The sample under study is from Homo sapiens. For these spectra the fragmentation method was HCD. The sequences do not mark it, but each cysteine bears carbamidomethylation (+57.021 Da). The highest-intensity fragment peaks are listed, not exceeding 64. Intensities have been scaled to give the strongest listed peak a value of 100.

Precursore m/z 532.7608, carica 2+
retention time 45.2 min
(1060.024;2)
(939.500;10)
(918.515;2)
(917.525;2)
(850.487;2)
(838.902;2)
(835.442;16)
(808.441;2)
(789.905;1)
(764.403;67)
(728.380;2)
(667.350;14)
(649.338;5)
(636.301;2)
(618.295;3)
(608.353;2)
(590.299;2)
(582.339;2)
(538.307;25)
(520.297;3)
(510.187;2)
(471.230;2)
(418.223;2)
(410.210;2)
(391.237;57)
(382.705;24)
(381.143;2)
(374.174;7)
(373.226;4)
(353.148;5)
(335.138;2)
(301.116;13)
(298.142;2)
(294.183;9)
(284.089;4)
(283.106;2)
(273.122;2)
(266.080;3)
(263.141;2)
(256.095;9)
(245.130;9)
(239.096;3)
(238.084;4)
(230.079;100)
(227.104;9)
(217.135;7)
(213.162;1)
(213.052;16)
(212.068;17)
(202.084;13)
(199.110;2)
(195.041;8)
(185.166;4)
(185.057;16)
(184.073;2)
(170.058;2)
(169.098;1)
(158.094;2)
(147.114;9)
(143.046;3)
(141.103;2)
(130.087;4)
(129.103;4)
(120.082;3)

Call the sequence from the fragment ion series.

Precursor neutral mass is 1063.507 Da (m/z 532.7608, charge state 2+).

y ladder, starting at 19.018 for water plus a proton, read from the C-terminus:
y1 147.114: +128.096 = K
y2 294.183: +147.069 = F
y3 391.237: +97.054 = P
y4 538.307: +147.070 = F
y5 667.350: +129.043 = E
y6 764.403: +97.053 = P
y7 835.442: +71.039 = A
Between the last y ion and the whole peptide (MH+): 229.07 = a gap that could be D + N

Starting from a proton (1.007), the b series reads from the N-terminus:
b2 230.079: +229.072 = a gap that could be D + N
b3 301.116: +71.037 = A

Sequence with mass gaps: [gap 229.072]APEFPFK.

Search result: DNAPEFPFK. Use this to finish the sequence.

The gap of 229.072 is DN, calculated 229.070.
Calculated mass 1063.497 Da; observed 1063.507 Da.

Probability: 99%
Fragment annotation: Imm-F 120.082, y1-H2O 129.103, y1-NH3 130.087, int(AP-CO) 141.103, y1 147.114, int(AP) 169.098, int(PE-CO) 199.110, a2 202.084, b2-H2O 212.068, b2-NH3 213.052, int(FP-CO) 217.135, int(PE) 227.104, b2 230.079, int(FP) 245.130, a3 273.122, b3-H2O 283.106, b3-NH3 284.089, y2 294.183, int(APE) 298.142, b3 301.116, y3-H2O 373.226, int(PEF) 374.174, b4-NH3 381.143, y6^2+ 382.705, y3 391.237, y7^2+ 418.223, int(PEFP) 471.230, b5-NH3 510.187, y4-H2O 520.297, y4 538.307, int(PEFPF) 618.295, y5-H2O 649.338, y5 667.350, y6 764.403, y7 835.442